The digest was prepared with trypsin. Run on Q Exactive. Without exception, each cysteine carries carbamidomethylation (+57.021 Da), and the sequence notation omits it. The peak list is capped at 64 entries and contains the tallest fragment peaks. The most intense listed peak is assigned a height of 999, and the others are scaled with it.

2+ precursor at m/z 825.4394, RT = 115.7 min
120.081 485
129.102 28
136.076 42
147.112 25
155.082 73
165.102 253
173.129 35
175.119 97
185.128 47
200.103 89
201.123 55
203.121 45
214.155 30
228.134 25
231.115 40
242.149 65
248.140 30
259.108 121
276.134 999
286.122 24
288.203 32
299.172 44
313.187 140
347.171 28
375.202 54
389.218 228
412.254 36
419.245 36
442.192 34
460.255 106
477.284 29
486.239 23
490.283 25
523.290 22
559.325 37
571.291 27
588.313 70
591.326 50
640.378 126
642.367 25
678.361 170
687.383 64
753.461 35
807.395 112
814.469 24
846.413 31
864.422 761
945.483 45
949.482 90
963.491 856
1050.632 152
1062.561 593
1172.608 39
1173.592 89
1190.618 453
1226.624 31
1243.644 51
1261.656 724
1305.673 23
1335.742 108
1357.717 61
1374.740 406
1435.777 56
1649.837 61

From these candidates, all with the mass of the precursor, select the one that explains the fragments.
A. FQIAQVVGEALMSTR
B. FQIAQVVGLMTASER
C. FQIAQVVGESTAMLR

(C)
Matches (b and y ions) = 14 for A, 13 for B and 18 for C.

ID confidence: 99%
Assigned peaks: 120.081 immonium F, 175.119 y1, 185.128 internal-IA, 200.103 internal-AQ, 214.155 internal-QI-CO, 228.134 internal-QV, 242.149 internal-QI, 248.140 a2, 259.108 b2-NH3, 276.134 b2, 288.203 y2, 299.172 internal-AQV, 313.187 internal-QIA, 389.218 b3, 412.254 internal-IAQV, 419.245 y3, 460.255 b4, 490.283 y4, 571.291 b5-NH3, 588.313 b5, 591.326 y5, 678.361 y6, 687.383 b6, 807.395 y7, 846.413 y8-H2O, 864.422 y8, 945.483 y9-H2O, 963.491 y9, 1062.561 y10, 1172.608 y11-H2O, 1173.592 y11-NH3, 1190.618 y11, 1243.644 y12-H2O, 1261.656 y12, 1357.717 y13-NH3, 1374.740 y13
Probably co-isolated: TVIPGMPTVIPPGLTR, 2+, precursor 824.98. Ions: 201.123 b2, 640.378 y6, 753.461 y7, 1050.632 y10, 1335.742 y13